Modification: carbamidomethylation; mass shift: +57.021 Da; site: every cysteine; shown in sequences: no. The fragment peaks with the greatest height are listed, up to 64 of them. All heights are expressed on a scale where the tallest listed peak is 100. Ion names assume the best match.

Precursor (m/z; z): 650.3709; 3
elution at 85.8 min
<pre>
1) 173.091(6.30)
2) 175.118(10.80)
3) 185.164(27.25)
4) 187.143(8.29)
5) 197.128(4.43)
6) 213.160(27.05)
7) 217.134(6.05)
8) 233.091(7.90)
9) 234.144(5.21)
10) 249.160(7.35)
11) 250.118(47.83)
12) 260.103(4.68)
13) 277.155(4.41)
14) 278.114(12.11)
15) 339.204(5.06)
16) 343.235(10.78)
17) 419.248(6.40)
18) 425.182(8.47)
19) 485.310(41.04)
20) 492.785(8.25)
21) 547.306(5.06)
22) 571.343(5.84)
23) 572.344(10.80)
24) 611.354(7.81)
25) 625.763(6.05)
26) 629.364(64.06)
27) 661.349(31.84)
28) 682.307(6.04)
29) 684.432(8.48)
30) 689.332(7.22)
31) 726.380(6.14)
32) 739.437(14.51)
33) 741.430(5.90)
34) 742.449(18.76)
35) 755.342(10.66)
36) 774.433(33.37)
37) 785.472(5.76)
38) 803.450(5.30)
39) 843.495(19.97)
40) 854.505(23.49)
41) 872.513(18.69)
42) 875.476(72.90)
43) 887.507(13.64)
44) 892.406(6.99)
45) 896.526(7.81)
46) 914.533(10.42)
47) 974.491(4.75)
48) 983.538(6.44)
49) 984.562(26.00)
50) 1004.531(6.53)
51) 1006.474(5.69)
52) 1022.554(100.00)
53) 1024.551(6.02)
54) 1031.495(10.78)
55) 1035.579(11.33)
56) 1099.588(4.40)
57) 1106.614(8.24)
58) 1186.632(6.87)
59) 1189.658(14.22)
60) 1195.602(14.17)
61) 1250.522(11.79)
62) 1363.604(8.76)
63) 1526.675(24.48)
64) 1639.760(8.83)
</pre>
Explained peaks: 485.31: y5; 572.34: y6; 629.36: y7; 742.45: y8; 843.50: y9; 914.53: y10; 571.34: b5; 684.43: b6; 785.47: b7; 872.51: b8; 1035.58: b9; 1106.61: b10; 611.35: y7-H2O; 896.53: y10-H2O; 339.20: b3-H2O; 854.51: b8-H2O; 1189.66: b11-H2O
Sequences that fit:
- KLDITLTSYATLGSPGLAK	near certain
Matched intensity: 29%
Bonds covered: 10 of 18
Protein match: NADP-dependent oxidoreductase domain-containing protein (g.36223, A0A1B6FRX0)
Protein positions: 211-229
Measured neutral mass: 1948.091 Da
Residues whose order the peaks leave open: K1-T5, P15-K19
Likely also present: NYFTINQLMR/2 at m/z 650.33, with 175.12: y1; 278.11: b2; 419.25: y3; 425.18: b3; 547.31: y4; 661.35: y5; 774.43: y6; 875.48: y7; 1022.55: y8

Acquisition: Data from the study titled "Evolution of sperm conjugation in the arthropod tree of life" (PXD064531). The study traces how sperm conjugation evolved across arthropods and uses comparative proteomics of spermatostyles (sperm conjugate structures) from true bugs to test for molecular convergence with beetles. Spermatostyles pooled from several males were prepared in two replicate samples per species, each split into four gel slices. Recorded for this sample: organism: Cuerna striata; material: spermatostyles (pooled from several males); extract: SDS-PAGE gel slice, in-gel tryptic digest; fraction: gel slice 3. The protease here was trypsin. Instrument | Orbitrap Fusion Lumos.